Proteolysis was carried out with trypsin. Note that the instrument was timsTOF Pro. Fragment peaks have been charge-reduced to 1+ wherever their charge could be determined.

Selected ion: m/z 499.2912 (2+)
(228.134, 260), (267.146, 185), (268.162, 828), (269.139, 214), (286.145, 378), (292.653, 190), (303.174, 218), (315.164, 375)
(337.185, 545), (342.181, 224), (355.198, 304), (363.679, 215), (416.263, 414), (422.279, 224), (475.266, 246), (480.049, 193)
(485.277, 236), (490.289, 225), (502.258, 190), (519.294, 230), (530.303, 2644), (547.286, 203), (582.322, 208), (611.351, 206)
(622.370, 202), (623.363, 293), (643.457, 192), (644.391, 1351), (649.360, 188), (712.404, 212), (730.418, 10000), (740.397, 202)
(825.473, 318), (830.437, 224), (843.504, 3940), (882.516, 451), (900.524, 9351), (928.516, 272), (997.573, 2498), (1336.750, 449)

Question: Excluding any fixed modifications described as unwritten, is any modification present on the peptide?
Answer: No.

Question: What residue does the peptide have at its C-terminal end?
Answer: Arginine [R].

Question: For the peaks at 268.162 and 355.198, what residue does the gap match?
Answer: Here the gap is 87.036, a match for serine (S) with its residue mass of 87.032.

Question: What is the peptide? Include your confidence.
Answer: PGLSINIQR (confidence 99%)

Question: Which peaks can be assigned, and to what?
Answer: {"730.42": "y6", "900.52": "y8", "843.50": "y7", "530.30": "y4", "997.57": "p", "268.16": "b3", "337.19": "b4-H2O", "882.52": "y8-H2O", "416.26": "y3", "315.16": "int SIN", "355.20": "b4", "228.13": "int IN", "490.29": "p-H2O^2+", "303.17": "y2", "712.40": "y6-H2O", "582.32": "b6"}

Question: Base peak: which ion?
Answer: m/z 730.418: y6, the last 6 residues (SINIQR), charge 1+.

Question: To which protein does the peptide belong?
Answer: Kinesin-like protein KIF2C (Kif2c, Q922S8), residues 10 to 18.

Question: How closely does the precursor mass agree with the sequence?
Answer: The theoretical value, m/z 499.2931, yields a relative error of -3.8 ppm.